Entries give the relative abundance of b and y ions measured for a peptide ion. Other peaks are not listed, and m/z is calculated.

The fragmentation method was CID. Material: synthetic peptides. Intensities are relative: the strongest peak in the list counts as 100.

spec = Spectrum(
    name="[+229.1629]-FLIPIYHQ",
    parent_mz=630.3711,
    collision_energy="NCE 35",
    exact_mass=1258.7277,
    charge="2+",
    MZ=np.array([284.135, 329.171, 377.239, 385.713, 442.255, 447.199, 490.323, 557.337, 560.283, 603.407, 657.336, 700.460, 770.420, 813.544, 883.504, 976.607, 1113.666]),
    relInt=np.array([25, 1, 4, 3, 5, 16, 12, 100, 3, 88, 26, 2, 3, 44, 2, 90, 9]),
    ion=["y2+", "y5++", "b1+", "y6++", "y7++", "y3+", "b2+", "b7++", "y4+", "b3+", "y5+", "b4+", "y6+", "b5+", "y7+", "b6+", "b7+"]
)

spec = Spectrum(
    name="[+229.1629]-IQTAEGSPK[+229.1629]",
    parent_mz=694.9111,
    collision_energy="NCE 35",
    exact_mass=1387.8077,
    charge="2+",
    MZ=np.array([309.195, 343.254, 376.276, 459.758, 471.313, 473.328, 523.788, 560.361, 572.361, 617.382, 643.398, 746.425, 772.440, 817.462, 829.462, 916.494, 918.509, 1013.547, 1046.568]),
    relInt=np.array([2, 33, 60, 67, 28, 100, 5, 15, 26, 82, 20, 32, 64, 28, 20, 54, 48, 8, 41]),
    ion=["y4++", "b1+", "y1+", "y7++", "b2+", "y2+", "y8++", "y3+", "b3+", "y4+", "b4+", "y5+", "b5+", "y6+", "b6+", "b7+", "y7+", "b8+", "y8+"]
)

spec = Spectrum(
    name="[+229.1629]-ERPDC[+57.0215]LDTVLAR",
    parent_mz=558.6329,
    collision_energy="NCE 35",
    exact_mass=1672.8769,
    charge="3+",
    MZ=np.array([175.119, 229.658, 246.156, 258.161, 306.687, 359.213, 364.200, 444.216, 458.309, 474.253, 500.758, 515.314, 531.766, 580.292, 608.795, 612.367, 658.329, 674.383, 714.871, 727.394, 750.390, 787.467, 947.498, 1159.578]),
    relInt=np.array([8, 4, 3, 3, 1, 9, 100, 14, 8, 2, 9, 12, 4, 2, 12, 1, 27, 16, 32, 3, 21, 8, 33, 2]),
    ion=["y1+", "y4++", "y2+", "b2++", "b3++", "b1+", "b4++", "b5++", "y4+", "y8++", "b6++", "b2+", "y9++", "y10++", "b8++", "b3+", "b9++", "y6+", "b10++", "b4+", "b11++", "y7+", "y8+", "y10+"]
)

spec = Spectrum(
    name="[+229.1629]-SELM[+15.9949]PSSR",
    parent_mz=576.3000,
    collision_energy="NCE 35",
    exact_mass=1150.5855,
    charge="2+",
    MZ=np.array([446.245, 559.329, 706.364]),
    relInt=np.array([100, 100, 100]),
    ion=["b2+", "b3+", "b4+"]
)

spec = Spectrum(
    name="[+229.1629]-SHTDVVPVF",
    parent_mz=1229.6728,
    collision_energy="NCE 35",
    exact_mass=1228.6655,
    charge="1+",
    MZ=np.array([454.261, 555.309, 670.336, 769.404, 868.473, 913.478, 965.525, 1064.594]),
    relInt=np.array([2, 2, 35, 42, 100, 1, 2, 19]),
    ion=["b2+", "b3+", "b4+", "b5+", "b6+", "y8+", "b7+", "b8+"]
)

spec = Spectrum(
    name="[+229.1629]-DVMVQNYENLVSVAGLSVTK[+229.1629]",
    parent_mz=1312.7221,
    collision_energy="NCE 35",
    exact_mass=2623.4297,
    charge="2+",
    MZ=np.array([376.276, 444.266, 477.323, 575.306, 576.392, 663.424, 674.374, 776.508, 802.433, 833.529, 854.988, 904.567, 912.009, 916.476, 976.039, 1003.635, 1025.573, 1079.539, 1090.667, 1140.627, 1189.735, 1208.582, 1302.819, 1322.625, 1416.862, 1435.709, 1534.777, 1545.905, 1621.809, 1708.968, 1720.878, 1791.915, 1823.011, 1848.936, 1951.070, 1962.020]),
    relInt=np.array([7, 14, 19, 31, 16, 31, 32, 11, 33, 45, 2, 81, 1, 27, 4, 26, 2, 31, 100, 5, 45, 41, 4, 20, 28, 53, 67, 22, 14, 15, 6, 18, 18, 5, 13, 10]),
    ion=["y1+", "b2+", "y2+", "b3+", "y3+", "y4+", "b4+", "y5+", "b5+", "y6+", "y14++", "y7+", "y15++", "b6+", "y16++", "y8+", "y17++", "b7+", "y9+", "y19++", "y10+", "b8+", "y11+", "b9+", "y12+", "b10+", "b11+", "y13+", "b12+", "y14+", "b13+", "b14+", "y15+", "b15+", "y16+", "b16+"]
)

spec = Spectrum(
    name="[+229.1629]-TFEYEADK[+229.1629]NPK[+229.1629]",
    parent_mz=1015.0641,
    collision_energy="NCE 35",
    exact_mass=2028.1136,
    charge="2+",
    MZ=np.array([331.218, 376.276, 473.328, 478.286, 565.850, 587.371, 607.329, 711.903, 721.882, 770.392, 776.425, 778.904, 827.430, 849.959, 899.435, 944.629, 970.472, 1059.656, 1085.499, 1130.693, 1259.736, 1422.799, 1442.757, 1551.842, 1556.800, 1653.852, 1698.910]),
    relInt=np.array([2, 8, 48, 4, 3, 9, 21, 12, 2, 10, 2, 17, 6, 14, 21, 100, 10, 11, 96, 22, 10, 20, 14, 5, 46, 2, 4]),
    ion=["b1+", "y1+", "y2+", "b2+", "y6++", "y3+", "b3+", "y8++", "b8++", "b4+", "y9++", "b9++", "b10++", "y10++", "b5+", "y4+", "b6+", "y5+", "b7+", "y6+", "y7+", "y8+", "b8+", "y9+", "b9+", "b10+", "y10+"]
)

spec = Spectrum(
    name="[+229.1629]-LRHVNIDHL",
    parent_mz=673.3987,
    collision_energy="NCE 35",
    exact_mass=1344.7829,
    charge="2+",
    MZ=np.array([269.161, 384.188, 425.266, 481.809, 499.355, 539.322, 607.851, 611.315, 636.414, 735.483, 847.442, 849.526, 962.610, 1077.637]),
    relInt=np.array([6, 2, 2, 2, 2, 100, 44, 2, 1, 3, 2, 2, 4, 17]),
    ion=["y2+", "y3+", "b5++", "b6++", "b2+", "b7++", "b8++", "y5+", "b3+", "b4+", "y7+", "b5+", "b6+", "b7+"]
)

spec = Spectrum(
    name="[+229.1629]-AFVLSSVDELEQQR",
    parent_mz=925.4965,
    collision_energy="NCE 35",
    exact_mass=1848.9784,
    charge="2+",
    MZ=np.array([301.207, 303.178, 431.236, 448.276, 547.344, 560.279, 660.428, 673.363, 747.460, 802.405, 834.492, 933.561, 1016.501, 1048.588, 1103.533, 1177.630, 1190.565, 1290.714, 1303.649, 1402.717, 1419.757, 1547.815, 1549.786, 1675.874]),
    relInt=np.array([21, 2, 18, 59, 68, 7, 50, 32, 27, 100, 12, 6, 16, 77, 34, 26, 72, 13, 60, 28, 19, 5, 26, 6]),
    ion=["b1+", "y2+", "y3+", "b2+", "b3+", "y4+", "b4+", "y5+", "b5+", "y6+", "b6+", "b7+", "y8+", "b8+", "y9+", "b9+", "y10+", "b10+", "y11+", "y12+", "b11+", "b12+", "y13+", "b13+"]
)

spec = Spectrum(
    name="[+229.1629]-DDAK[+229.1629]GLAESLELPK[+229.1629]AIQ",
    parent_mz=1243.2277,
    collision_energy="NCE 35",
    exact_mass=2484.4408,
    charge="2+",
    MZ=np.array([460.224, 531.261, 570.863, 629.856, 673.372, 688.456, 714.419, 729.914, 785.508, 794.435, 799.472, 850.977, 888.519, 898.592, 899.504, 945.541, 978.101, 1013.619, 1027.635, 1058.625, 1071.133, 1078.133, 1113.651, 1129.662, 1140.719, 1170.193, 1227.751, 1258.704, 1345.736, 1356.794, 1427.831, 1458.820, 1540.915, 1587.863, 1597.936, 1700.947, 1798.000, 1955.194]),
    relInt=np.array([9, 1, 1, 2, 1, 3, 1, 2, 60, 6, 2, 6, 12, 24, 7, 8, 6, 64, 10, 17, 37, 31, 100, 15, 5, 76, 13, 18, 8, 12, 10, 9, 2, 40, 11, 45, 2, 2]),
    ion=["b2+", "b3+", "y8++", "b8++", "b9++", "y4+", "y11++", "b10++", "y5+", "b11++", "y13++", "b12++", "b4+", "y6+", "b13++", "b5+", "y14++", "y15++", "y7+", "b6+", "y16++", "b14++", "b15++", "b7+", "y8+", "b16++", "y9+", "b8+", "b9+", "y10+", "y11+", "b10+", "y12+", "b11+", "y13+", "b12+", "b13+", "y14+"]
)

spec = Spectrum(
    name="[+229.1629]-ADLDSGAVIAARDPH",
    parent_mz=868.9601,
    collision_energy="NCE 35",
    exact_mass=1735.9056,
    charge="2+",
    MZ=np.array([301.207, 416.234, 529.318, 595.295, 644.345, 666.332, 685.385, 731.377, 742.899, 779.416, 788.399, 791.425, 859.436, 878.484, 958.504, 1006.543, 1071.588, 1093.575, 1142.625, 1208.602, 1213.663, 1321.686, 1436.713, 1484.791, 1581.843]),
    relInt=np.array([1, 10, 2, 1, 24, 3, 5, 2, 100, 3, 2, 4, 3, 1, 6, 2, 5, 20, 3, 2, 1, 7, 2, 8, 2]),
    ion=["b1+", "b2+", "b3+", "y5+", "b4+", "y6+", "b12++", "b5+", "b13++", "y7+", "b6+", "b14++", "b7+", "y8+", "b8+", "y10+", "b9+", "y11+", "b10+", "y12+", "b11+", "y13+", "y14+", "b13+", "b14+"]
)